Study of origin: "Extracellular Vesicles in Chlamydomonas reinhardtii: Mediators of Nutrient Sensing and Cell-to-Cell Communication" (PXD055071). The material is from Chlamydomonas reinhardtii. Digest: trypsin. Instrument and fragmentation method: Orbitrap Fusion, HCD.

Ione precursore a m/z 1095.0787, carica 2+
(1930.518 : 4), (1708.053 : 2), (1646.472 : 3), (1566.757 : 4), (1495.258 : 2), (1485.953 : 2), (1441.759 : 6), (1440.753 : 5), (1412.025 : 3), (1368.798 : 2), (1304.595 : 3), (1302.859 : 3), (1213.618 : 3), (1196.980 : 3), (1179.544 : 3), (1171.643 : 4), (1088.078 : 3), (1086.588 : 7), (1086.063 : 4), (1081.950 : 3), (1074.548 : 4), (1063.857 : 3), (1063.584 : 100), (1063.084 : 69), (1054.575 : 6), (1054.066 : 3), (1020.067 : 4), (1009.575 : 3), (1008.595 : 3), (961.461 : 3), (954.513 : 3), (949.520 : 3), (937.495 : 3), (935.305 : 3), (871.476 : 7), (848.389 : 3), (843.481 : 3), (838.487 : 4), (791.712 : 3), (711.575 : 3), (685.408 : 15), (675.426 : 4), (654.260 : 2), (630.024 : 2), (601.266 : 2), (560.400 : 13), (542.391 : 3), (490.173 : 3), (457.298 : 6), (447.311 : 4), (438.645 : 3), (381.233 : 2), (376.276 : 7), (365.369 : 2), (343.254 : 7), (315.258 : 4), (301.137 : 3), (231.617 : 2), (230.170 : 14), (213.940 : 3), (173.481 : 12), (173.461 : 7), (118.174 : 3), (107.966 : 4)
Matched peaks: y1 +K(+229.16) (376.276), y2 +A (447.311), y3 +L (560.400), y4 +D (675.426), y5 +Y (838.487), y7 +GL (1008.595), y8 +Y (1171.643), b1 +(+229.16)-I (343.254), b2 +N (457.298), b4 +LD (685.408), b6 +GE (871.476), y11-CH4SO (1440.753), b7-CH4SO (954.513), a1 (315.258), a3 (542.391), a6 (843.481), p-CH4SO²⁺ (1063.084), tag ion (230.170), p-CH4SO²⁺ iso1 (1063.584), y11-CH4SO iso1 (1441.759)
Candidate: (+229.16)-INLDGEM(+15.99)YGLYDLAK(+229.16)
Est. probability: 0.99
Also possible: none
Modified residues: a TMT 6/10/11-plex tag on the N-terminus, oxidation on M7 and a TMT 6/10/11-plex tag on K15 | Formula: C93[13C]8H159N19[15N]2O30S | Calculated monoisotopic mass: 2188.1492 Da | Error: -2.9 ppm | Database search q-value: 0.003 | Residues whose order the peaks leave open: L3-D4, G5-E6, G9-L10